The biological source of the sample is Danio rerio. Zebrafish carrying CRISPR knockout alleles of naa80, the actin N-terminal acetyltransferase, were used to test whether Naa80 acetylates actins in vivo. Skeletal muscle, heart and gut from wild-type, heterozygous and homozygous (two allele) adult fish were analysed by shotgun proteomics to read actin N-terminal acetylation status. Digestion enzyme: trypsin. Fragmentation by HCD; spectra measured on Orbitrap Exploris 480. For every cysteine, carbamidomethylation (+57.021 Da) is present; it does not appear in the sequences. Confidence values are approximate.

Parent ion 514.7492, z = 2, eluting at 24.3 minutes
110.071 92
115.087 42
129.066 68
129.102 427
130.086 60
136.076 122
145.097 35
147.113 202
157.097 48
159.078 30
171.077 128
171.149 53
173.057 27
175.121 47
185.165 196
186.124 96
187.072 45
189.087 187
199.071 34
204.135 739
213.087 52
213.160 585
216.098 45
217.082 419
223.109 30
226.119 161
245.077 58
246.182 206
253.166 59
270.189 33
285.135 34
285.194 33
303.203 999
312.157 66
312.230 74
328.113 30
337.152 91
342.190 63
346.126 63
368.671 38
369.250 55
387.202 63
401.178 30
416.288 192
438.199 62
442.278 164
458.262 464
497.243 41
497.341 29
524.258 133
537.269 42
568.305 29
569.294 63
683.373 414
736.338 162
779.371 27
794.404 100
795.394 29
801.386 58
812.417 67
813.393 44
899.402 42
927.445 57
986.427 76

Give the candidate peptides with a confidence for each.
1. TDEPQPDVK	99%

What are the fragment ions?
129.10 (y1-H2O), 130.09 (y1-NH3), 147.11 (y1), 189.09 (a2), 199.07 (b2-H2O), 217.08 (b2), 246.18 (y2), 312.16 (int PDV), 328.11 (b3-H2O), 342.19 (y6^2), 346.13 (b3), 438.20 (int PQPD), 458.26 (y4), 537.27 (int PQPDV), 568.31 (y5-H2O), 569.29 (y5-NH3), 683.37 (y6), 794.40 (y7-H2O), 795.39 (y7-NH3), 812.42 (y7), 927.45 (y8)

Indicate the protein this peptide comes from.
Calnexin (canx, F1QKS4), residues 528 to 536.

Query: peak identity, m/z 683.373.
That peak, m/z 683.373, is y6: the last 6 residues (PQPDVK), charge 1+.

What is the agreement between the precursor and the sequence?
Taking 514.7484 as the calculated m/z, the error equals +1.6 ppm.

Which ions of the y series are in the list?
y1, y2, y4, y6, y7 and y8.